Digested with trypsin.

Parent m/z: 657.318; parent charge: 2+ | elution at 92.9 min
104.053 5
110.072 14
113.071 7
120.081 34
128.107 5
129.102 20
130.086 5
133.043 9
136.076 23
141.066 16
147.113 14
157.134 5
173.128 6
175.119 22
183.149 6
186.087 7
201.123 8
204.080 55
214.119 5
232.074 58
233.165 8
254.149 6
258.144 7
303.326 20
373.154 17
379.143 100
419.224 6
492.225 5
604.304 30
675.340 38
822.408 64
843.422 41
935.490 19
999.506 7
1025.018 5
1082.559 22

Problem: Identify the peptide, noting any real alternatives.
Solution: C[Carbamidomethyl]AFLFAGQGSQK
Match confidence: firm, 99%
Other contenders: n/a

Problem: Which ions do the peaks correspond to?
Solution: immonium F at 120.081; y1-H2O at 129.102; y1-NH3 at 130.086; a1 at 133.043; y1 at 147.113; int(GQ) at 186.087; a2 at 204.080; b2 at 232.074; y2-NH3 at 258.144; b3 at 379.143; y4 at 419.224; b4 at 492.225; y6 at 604.304; y7 at 675.340; y8 at 822.408; y9 at 935.490; y10 at 1082.559

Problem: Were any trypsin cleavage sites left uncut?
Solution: None present.

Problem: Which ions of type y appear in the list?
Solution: y1, y4, y6, y7, y8, y9 and y10.

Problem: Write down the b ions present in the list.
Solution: b2, b3 and b4.